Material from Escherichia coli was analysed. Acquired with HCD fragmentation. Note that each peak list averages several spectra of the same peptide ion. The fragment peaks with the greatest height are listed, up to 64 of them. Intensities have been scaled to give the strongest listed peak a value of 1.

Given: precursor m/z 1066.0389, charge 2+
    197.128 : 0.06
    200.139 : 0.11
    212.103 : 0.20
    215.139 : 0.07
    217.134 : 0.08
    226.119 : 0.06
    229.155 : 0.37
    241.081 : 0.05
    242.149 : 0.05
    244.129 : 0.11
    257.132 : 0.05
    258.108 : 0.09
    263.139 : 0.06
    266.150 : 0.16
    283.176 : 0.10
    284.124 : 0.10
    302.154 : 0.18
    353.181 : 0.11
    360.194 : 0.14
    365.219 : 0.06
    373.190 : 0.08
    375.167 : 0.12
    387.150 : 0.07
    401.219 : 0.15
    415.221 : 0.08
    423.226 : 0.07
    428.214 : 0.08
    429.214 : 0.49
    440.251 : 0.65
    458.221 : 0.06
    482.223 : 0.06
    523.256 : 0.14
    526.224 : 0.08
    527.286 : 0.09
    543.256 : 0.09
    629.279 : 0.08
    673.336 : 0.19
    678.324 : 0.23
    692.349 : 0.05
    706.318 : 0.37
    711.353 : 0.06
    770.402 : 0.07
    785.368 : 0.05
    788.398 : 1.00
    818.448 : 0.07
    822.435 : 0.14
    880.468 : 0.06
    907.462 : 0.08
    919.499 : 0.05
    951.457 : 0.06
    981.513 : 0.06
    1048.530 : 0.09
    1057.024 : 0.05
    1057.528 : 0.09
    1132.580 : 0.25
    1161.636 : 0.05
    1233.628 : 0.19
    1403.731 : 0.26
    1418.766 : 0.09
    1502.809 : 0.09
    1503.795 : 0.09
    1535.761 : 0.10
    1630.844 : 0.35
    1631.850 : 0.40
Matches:
1. ELQEEVGITPQHFSLFEK, probability 99%
Mods: none | Molecular formula: C97H147N23O31 | Theoretical neutral mass: 2130.0633 Da | Intensity explained: 30% | Organism: Escherichia coli | Stretches of unproven order: E1-E4, P10-Q11, F13-L15, F16-K18
Peak annotations: a2 215.139 | b3-H2O 353.181 | QEE internal 387.150 | y3 423.226 | ITPQ internal 440.251 | b4-H2O 482.223 | b5 629.279 | y6 770.402 | b7 785.368 | y7 907.462 | precursor-H2O++ 1057.024 | precursor-NH3++ 1057.528 | y9 1132.580 | y10 1233.628 | y12 1403.731 | y13 1502.809 | y13 13C 1503.795 | y14 1631.850